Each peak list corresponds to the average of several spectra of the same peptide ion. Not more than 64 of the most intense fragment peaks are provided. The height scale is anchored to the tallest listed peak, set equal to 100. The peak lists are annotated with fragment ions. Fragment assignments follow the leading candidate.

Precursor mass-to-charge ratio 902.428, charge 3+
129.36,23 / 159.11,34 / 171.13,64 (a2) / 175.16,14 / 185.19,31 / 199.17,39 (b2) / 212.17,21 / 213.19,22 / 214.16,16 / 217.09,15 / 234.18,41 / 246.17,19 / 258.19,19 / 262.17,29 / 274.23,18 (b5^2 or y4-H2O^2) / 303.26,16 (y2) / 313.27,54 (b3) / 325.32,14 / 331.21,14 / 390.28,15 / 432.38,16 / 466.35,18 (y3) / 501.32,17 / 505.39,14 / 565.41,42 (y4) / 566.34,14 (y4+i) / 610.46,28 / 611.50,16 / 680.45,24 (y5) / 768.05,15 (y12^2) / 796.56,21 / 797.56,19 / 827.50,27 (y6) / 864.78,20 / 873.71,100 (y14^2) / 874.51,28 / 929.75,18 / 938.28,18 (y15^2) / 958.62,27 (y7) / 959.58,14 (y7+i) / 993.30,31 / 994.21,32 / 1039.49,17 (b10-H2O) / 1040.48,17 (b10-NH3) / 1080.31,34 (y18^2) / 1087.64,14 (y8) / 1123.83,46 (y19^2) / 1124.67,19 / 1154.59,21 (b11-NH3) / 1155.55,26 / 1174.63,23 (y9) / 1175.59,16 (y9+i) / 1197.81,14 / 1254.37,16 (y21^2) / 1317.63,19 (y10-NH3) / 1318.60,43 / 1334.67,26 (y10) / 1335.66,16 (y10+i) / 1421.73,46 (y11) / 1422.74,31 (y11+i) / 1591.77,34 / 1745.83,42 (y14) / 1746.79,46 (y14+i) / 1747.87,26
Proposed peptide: VVNFSGVQEPNLSC(cam)SEMFDVYRK (0.99)
Calculated monoisotopic mass: 2704.2625 Da
Backbone bonds with an ion: 17 of 22

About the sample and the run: Sample origin: Zea mays. Fragmentation used: HCD. Fragments were measured at unit resolution, so match them within 0.5 m/z.